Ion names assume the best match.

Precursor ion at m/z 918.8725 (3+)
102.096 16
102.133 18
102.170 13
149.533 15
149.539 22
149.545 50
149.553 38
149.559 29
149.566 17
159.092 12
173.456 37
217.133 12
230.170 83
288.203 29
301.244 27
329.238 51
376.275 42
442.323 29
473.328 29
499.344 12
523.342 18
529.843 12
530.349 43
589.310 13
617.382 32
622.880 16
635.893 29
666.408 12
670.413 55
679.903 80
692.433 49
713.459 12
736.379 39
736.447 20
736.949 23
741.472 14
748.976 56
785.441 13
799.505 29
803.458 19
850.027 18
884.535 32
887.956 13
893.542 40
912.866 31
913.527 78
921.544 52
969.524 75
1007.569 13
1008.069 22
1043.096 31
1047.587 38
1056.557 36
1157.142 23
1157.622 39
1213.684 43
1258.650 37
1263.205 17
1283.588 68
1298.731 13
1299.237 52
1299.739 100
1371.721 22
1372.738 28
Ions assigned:
230.170: whole tag
913.527: b7+
969.524: y6+
748.976: b10++
670.413: y3+
921.544: y12++
329.238: b1+
692.433: b9++
1213.684: y18++
376.275: y1+
893.542: b13++
1258.650: y9+
1056.557: y7+
884.535: b13-H2O++
1043.096: b16++
912.866: precursor-H2O+++
442.323: b2+
635.893: b8++
799.505: b11++
301.244: a1+
1157.142: y17++
1008.069: y14++ M+1
850.027: b12++
523.342: y2+
741.472: b5+
1007.569: y14++
785.441: y4+
499.344: b3+
Proposed peptide: (tmt)-VIGLEGDK(tmt)ILTTSPSDFFK(tmt)
Reliability: 0.99
Lower-ranked matches: none close
Mods: a TMT 6/10/11-plex tag on the N-terminus, a TMT 6/10/11-plex tag on K8 and a TMT 6/10/11-plex tag on K19
Precursor error: +4.8 ppm
Protein: Mitochondrial inner membrane protease subunit 1 (IMMP1L, Q96LU5)
Position in protein: 85-103
Species: Homo sapiens
Observed mass: 2753.596 Da
Order not fixed by the main ion series: L4-E5, G6-D7, P14-S15

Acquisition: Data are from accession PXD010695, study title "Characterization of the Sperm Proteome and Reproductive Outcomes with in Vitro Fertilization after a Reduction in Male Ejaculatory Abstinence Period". Organism(s): Homo sapiens. Sample conditions: material: sperm from semen; clinical group: normal. The digesting enzyme was trypsin. Acquisition: HCD on Orbitrap Fusion.